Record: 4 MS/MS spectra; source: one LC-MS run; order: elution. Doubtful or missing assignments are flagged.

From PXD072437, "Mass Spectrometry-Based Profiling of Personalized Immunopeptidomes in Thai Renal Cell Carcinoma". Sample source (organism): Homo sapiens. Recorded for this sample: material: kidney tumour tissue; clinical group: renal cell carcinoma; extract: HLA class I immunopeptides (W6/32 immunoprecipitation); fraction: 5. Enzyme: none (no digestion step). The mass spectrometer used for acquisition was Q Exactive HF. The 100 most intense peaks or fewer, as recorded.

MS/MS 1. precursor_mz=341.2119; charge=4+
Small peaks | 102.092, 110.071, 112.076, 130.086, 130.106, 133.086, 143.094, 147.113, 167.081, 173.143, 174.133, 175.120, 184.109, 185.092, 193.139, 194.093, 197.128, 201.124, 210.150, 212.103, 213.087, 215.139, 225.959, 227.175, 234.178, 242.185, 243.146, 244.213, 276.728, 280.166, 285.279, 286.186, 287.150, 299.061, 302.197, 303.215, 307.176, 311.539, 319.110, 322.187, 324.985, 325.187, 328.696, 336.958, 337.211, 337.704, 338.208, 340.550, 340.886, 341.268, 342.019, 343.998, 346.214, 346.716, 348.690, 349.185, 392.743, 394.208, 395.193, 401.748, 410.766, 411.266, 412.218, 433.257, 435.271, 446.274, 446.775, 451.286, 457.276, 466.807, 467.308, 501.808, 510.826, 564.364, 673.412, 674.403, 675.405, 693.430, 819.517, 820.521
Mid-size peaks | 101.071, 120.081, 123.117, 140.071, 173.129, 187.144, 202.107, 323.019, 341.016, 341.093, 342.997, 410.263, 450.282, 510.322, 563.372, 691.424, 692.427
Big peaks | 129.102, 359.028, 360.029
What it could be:
1) QTLSLKQLFRK (prob. 0.99)
Matched peaks: {"101.071": "a1", "120.081": "imm F", "129.102": "y1-H2O", "130.086": "y1-NH3", "130.106": "y1-H2O isotope", "147.113": "y1", "212.103": "b2-H2O", "213.087": "b2-NH3", "286.186": "y2-NH3", "303.215": "y2", "311.539": "y7+++", "325.187": "b3-H2O", "336.958": "precursor-NH3++++", "337.211": "precursor-NH3++++ isotope", "337.704": "y5-NH3++", "338.208": "y5-NH3++ isotope", "346.214": "y5++", "346.716": "y5++ isotope", "401.748": "y6-NH3++", "410.263": "y6++", "410.766": "y6++ isotope", "411.266": "y6++ 2nd isotope", "412.218": "b4-H2O", "433.257": "y3-NH3", "450.282": "y3", "451.286": "y3 isotope", "457.276": "internal SLKQ", "466.807": "y7++", "467.308": "y7++ isotope", "501.808": "y8-NH3++", "510.322": "y8++", "510.826": "y8++ isotope", "563.372": "y4", "674.403": "y5-NH3", "675.405": "y5-NH3 isotope", "691.424": "y5", "692.427": "y5 isotope", "693.430": "y5 2nd isotope", "819.517": "y6", "820.521": "y6 isotope"}

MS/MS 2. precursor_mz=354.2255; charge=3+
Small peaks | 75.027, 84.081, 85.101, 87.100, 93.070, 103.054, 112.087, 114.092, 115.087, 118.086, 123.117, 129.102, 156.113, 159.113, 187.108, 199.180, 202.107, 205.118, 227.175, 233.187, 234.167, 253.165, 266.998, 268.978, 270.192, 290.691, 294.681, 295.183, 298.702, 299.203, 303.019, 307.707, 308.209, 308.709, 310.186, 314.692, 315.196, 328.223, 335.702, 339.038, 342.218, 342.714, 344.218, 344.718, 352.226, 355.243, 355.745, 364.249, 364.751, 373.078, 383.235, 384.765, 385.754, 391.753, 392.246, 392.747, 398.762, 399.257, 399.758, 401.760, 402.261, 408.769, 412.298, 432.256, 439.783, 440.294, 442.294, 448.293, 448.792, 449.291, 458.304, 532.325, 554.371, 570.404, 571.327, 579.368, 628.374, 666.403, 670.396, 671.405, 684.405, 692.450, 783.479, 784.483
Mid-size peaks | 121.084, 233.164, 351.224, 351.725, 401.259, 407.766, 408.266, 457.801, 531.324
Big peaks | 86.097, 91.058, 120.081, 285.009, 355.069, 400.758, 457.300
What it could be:
1) FIIRGLRSV (prob. 0.99)
Matched peaks: {"86.097": "imm L/I", "87.100": "imm L/I isotope", "112.087": "imm R-NH3", "118.086": "y1", "120.081": "imm F", "121.084": "imm F isotope", "187.108": "y2-H2O", "199.180": "internal II-CO", "205.118": "y2", "227.175": "internal II", "233.164": "a2", "234.167": "a2 isotope", "270.192": "internal IR", "335.702": "y6-NH3++", "342.218": "b6-NH3++", "344.218": "y6++", "344.718": "y6++ isotope", "391.753": "y7-H2O++", "392.246": "y7-NH3++", "392.747": "y7-NH3++ isotope", "400.758": "y7++", "401.259": "y7++ isotope", "401.760": "y7++ 2nd isotope", "402.261": "y7++ 3rd isotope", "440.294": "internal IIRG", "448.293": "y8-H2O++", "448.792": "y8-NH3++", "449.291": "y8-NH3++ isotope", "457.300": "y8++", "457.801": "y8++ isotope", "458.304": "y8++ 2nd isotope", "531.324": "y5", "532.325": "y5 isotope", "670.396": "y6-NH3", "671.405": "y6-NH3 isotope", "783.479": "y7-NH3", "784.483": "y7-NH3 isotope"}

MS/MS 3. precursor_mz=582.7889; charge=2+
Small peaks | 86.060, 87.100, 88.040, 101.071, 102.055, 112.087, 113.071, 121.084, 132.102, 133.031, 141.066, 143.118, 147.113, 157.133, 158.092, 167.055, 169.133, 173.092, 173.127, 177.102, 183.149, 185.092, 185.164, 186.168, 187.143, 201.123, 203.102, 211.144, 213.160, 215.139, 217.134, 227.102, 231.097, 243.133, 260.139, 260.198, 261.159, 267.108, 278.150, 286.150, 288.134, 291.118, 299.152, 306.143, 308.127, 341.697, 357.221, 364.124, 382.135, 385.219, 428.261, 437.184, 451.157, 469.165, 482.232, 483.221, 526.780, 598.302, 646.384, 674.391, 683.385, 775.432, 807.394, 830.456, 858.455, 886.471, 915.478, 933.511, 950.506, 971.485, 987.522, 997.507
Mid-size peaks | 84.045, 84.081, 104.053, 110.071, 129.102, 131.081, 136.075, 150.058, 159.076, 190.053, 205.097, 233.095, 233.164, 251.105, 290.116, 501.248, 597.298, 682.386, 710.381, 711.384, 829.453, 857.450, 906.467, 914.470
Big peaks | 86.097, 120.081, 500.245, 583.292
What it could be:
1) REVDPIFGTM (prob. 0.99)
Matched peaks: {"84.045": "imm E-H2O", "86.097": "imm L/I", "87.100": "imm L/I isotope", "88.040": "imm D", "102.055": "imm E", "104.053": "imm M", "112.087": "imm R-NH3", "120.081": "imm F", "121.084": "imm F isotope", "131.081": "internal GT-CO", "141.066": "internal GT-H2O", "150.058": "y1", "159.076": "internal GT", "177.102": "internal FG-CO", "183.149": "internal PI-CO", "205.097": "internal FG", "211.144": "internal PI", "233.095": "y2-H2O", "233.164": "internal IF-CO", "251.105": "y2", "261.159": "internal IF", "286.150": "b2", "288.134": "internal FGT-H2O", "290.116": "y3-H2O", "291.118": "y3-H2O isotope", "299.152": "b5++", "306.143": "internal FGT", "308.127": "y3", "357.221": "a3", "385.219": "b3", "437.184": "y4-H2O", "482.232": "b4-H2O", "483.221": "b4-NH3", "500.245": "b4", "501.248": "b4 isotope", "597.298": "b5", "598.302": "b5 isotope", "682.386": "a6", "683.385": "a6 isotope", "710.381": "b6", "711.384": "b6 isotope", "829.453": "a7", "830.456": "a7 isotope", "857.450": "b7", "858.455": "b7 isotope", "886.471": "a8", "914.470": "b8", "915.478": "b8 isotope", "997.507": "b9-H2O"}

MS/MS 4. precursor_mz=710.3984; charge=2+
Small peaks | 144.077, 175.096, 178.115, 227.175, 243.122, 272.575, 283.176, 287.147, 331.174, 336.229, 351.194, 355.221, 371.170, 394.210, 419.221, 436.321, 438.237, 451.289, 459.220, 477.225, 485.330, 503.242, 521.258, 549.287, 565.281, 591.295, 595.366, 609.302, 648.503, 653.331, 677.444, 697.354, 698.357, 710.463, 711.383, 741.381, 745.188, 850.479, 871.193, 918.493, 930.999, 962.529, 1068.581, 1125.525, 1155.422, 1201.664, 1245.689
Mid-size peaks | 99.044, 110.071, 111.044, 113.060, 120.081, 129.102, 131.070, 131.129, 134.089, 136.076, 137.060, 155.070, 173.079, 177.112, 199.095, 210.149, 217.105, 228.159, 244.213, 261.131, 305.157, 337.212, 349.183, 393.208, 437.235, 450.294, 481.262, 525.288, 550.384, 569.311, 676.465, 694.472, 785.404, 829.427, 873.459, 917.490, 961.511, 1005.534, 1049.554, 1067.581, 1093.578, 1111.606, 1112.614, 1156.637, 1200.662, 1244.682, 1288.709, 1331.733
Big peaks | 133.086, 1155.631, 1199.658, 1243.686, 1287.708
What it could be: unidentified